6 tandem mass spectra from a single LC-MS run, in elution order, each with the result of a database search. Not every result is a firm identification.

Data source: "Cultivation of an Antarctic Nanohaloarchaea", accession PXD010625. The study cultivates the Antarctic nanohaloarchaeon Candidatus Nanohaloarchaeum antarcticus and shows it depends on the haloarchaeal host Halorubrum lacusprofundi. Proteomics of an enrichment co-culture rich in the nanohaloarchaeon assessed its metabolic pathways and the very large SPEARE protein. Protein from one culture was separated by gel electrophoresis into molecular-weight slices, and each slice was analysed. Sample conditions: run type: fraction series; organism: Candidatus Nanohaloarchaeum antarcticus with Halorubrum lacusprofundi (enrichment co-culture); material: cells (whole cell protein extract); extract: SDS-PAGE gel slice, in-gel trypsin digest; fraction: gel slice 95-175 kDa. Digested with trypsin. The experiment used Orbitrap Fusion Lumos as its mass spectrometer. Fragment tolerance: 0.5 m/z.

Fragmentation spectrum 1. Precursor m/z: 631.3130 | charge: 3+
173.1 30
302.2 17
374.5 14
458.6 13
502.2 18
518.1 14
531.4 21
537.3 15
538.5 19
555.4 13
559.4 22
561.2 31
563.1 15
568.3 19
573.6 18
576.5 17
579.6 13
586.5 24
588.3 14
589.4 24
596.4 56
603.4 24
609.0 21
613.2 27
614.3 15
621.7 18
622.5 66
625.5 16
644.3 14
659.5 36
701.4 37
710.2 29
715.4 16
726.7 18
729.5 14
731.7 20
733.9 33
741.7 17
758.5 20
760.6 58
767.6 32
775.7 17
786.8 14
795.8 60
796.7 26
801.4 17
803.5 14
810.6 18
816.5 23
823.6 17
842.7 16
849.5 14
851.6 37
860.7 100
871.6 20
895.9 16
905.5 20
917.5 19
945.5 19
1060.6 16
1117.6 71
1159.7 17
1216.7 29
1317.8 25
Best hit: TAEATTTVD(+57.02)EDGIRVEK
Posterior probability: 60%
Not ruled out: TAEATTTVDE(+57.02)DGIRVEK (15%)
Too few site-determining ions to place the modification firmly.
Fragment assignments, taking the likeliest candidate: b2 173.1, b3 302.2, y4 531.4, y9^2+ 559.4, b11^2+ 596.4, y10^2+ 609.0, y11^2+ 659.5, y6 701.4, y12^2+ 710.2, y13^2+ 760.6, y14^2+ 795.8, y7 816.5, y15-H2O^2+ 851.6, y15^2+ 860.7, y16^2+ 895.9, y8 945.5, y9 1117.6, y10 1216.7, y11 1317.8

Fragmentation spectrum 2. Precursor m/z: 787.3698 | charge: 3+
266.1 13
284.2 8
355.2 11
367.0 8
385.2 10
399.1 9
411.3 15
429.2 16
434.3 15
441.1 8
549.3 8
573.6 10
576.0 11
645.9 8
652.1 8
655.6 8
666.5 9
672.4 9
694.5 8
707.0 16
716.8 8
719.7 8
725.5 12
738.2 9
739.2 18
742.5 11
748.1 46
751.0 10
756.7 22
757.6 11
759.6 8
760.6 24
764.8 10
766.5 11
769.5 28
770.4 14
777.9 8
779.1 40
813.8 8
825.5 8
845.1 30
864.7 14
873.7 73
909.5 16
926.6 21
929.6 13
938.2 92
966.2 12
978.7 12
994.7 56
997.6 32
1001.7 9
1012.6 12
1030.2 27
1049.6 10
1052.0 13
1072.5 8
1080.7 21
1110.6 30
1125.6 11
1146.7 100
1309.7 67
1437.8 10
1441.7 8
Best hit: AETAIE(+57.02)GIPEETRGANDDGTTR
Posterior probability: 15%
Not ruled out: AETAIEGIPE(+57.02)ETRGANDDGTTR (10%); AETAIEGIPEE(+57.02)TRGANDDGTTR (10%)
Too few site-determining ions to place the modification firmly.
Fragment assignments, taking the likeliest candidate: b3-H2O 284.2, b4-H2O 355.2, y4 434.3, y5 549.3, b6 672.4, y14-H2O^2+ 751.0, b14^2+ 756.7, y16^2+ 845.1, y17^2+ 938.2, y18^2+ 994.7, y19^2+ 1030.2, y20^2+ 1080.7

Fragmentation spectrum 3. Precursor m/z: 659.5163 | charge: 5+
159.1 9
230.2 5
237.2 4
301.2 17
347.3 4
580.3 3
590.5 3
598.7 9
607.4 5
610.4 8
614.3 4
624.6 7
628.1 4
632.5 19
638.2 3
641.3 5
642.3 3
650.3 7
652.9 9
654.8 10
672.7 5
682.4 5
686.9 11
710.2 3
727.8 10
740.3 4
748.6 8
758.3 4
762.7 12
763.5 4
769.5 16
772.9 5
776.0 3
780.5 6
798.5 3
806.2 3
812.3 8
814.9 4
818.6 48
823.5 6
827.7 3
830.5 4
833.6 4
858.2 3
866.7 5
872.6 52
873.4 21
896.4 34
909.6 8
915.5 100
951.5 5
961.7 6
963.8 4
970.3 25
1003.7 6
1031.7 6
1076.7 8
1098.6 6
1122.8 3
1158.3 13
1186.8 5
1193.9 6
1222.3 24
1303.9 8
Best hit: SAAGTYGAYFSRPGN(+0.98)GIC(+57.02)HQVHKENFAAPGK
Posterior probability: 80%
Not ruled out: SAAGTYGAYFSRPGNGIC(+57.02)HQ(+0.98)VHKENFAAPGK (15%)
Too few site-determining ions to place the modification firmly.
Fragment assignments, taking the likeliest candidate: b2 159.1, b3 230.2, y3 301.2, y6 590.5, y16^3+ 598.7, y21^3+ 769.5, y8 833.6, y23^3+ 872.6, y24^3+ 896.4, y25^3+ 915.5, y9 961.7, y19^2+ 1031.7, b11 1076.7, b22-H2O^2+ 1158.3, b23-H2O^2+ 1222.3

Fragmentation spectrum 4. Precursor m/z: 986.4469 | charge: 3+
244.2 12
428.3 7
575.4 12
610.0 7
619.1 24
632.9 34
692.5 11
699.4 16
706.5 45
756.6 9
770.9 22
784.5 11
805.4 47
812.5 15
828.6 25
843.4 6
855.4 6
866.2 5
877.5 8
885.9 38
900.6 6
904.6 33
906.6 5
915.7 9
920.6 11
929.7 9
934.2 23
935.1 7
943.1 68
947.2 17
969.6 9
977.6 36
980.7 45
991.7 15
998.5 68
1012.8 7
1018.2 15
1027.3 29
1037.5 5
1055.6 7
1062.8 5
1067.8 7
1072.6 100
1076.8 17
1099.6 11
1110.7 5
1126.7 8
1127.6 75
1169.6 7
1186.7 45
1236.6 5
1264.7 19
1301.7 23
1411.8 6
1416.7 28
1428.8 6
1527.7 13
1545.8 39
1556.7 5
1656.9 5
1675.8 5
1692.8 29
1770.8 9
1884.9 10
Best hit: ARDNAGNIADEHFQ(+0.98)DDNPAVVMANSGAR via the M+1 peak
Posterior probability: 90%
Calculated monoisotopic mass: 2955.3166 Da | Intensity explained: 79%
Fragment assignments: y6 575.4, b12^2+ 632.9, b7 699.4, y7 or b13^2+ 706.5, b14^2+ 770.9, a8 784.5, y8 805.4, b8 812.5, b15^2+ 828.6, a9 855.4, b16^2+ 885.9, y9 904.6, y17-H2O^2+ 906.6, y17^2+ 915.7, b17-H2O^2+ 934.2, b17^2+ 943.1, b18^2+ 991.7, b10 998.5, b19-H2O^2+ 1018.2, b19^2+ 1027.3, y19^2+ 1037.5, y11-NH3 1055.6, b20-H2O^2+ 1067.8, y11 1072.6, b20^2+ 1076.8, a11 1099.6, b11 1127.6, y12-NH3 1169.6, y12 1186.7, a12 1236.6, b12 1264.7, y13 1301.7, b13 1411.8, y14 1416.7, y15-H2O 1527.7, y15 1545.8, y16-NH3 1675.8, y16 1692.8, b16 1770.8, b17 1884.9

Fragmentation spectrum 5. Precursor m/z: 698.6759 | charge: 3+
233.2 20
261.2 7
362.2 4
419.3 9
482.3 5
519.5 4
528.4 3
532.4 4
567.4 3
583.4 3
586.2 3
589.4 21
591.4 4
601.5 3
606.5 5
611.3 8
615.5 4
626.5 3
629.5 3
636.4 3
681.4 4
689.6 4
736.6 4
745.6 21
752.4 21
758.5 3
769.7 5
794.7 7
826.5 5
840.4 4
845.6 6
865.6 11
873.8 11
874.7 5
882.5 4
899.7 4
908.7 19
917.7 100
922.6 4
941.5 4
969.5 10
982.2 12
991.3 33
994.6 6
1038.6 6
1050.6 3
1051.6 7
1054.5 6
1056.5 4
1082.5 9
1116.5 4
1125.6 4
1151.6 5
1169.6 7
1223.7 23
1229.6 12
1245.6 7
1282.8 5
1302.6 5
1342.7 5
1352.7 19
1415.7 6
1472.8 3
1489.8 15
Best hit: LFSGTVHEGD(+57.02)ELYGIGSQK
Posterior probability: 35%
Not ruled out: LFSGTVHEGDE(+57.02)LYGIGSQK (20%); LFSGTVHE(+57.02)GDELYGIGSQK (10%); LFSGTVH(+57.02)EGDELYGIGSQK (5%)
Too few site-determining ions to place the modification firmly.
Fragment assignments, taking the likeliest candidate: a2 233.2, b2 261.2, y3 362.2, y4 419.3, y5 532.4, y6 589.4, b11^2+ 615.5, y13^2+ 745.6, y7 752.4, y15^2+ 845.6, y8 865.6, y16^2+ 873.8, y17-H2O^2+ 908.7, y17^2+ 917.7, y18-H2O^2+ 982.2, y18^2+ 991.3, y9 994.6, b10-H2O 1082.5, y11 1223.7, b11 1229.6, b12 1342.7, y12 1352.7, y13 1489.8

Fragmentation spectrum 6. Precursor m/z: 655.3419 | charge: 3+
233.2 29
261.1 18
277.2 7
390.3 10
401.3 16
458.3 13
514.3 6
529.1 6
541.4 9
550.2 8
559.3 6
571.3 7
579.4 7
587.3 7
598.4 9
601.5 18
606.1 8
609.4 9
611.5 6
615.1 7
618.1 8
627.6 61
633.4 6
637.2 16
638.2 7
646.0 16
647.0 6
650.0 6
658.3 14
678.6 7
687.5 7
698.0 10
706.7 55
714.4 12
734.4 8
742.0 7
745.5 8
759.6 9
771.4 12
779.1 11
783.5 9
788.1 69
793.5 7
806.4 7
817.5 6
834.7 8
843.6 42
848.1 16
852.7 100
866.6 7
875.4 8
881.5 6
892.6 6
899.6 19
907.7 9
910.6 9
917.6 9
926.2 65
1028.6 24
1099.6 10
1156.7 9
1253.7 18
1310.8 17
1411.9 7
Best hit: not identified